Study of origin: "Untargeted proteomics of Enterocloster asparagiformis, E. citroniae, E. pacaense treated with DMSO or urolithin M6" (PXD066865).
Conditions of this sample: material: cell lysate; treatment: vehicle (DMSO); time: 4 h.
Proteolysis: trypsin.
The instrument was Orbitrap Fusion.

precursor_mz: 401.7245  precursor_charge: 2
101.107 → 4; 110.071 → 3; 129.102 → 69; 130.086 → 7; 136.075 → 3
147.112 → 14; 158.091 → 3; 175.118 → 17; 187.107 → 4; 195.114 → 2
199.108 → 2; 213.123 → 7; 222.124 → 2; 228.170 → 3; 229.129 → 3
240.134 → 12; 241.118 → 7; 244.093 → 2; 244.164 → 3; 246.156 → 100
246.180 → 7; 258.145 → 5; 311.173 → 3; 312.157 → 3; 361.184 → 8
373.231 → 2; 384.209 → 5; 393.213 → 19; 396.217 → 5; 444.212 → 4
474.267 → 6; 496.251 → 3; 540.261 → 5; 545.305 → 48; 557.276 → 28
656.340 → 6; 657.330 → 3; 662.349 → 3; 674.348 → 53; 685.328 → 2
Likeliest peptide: KEAIDAR
Chance of being right: 0.99
Next best: none
Mods: none | Elemental formula: C33H59N11O12 | Calculated mass: 801.4345 Da | Matched intensity: 63% | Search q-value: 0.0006 | Observed mass: 801.434 Da | Residues the ladder does not order: none
What each peak is: 101.107: a1; 158.091: y1-NH3; 175.118: y1; 213.123: b4-NH3++; 229.129: y2-NH3; 240.134: b2-H2O; 241.118: b2-NH3; 246.156: y2; 258.145: b2; 311.173: b3-H2O; 312.157: b3-NH3; 361.184: y3; 393.213: precursor-NH3++; 474.267: y4; 545.305: y5; 656.340: y6-H2O; 674.348: y6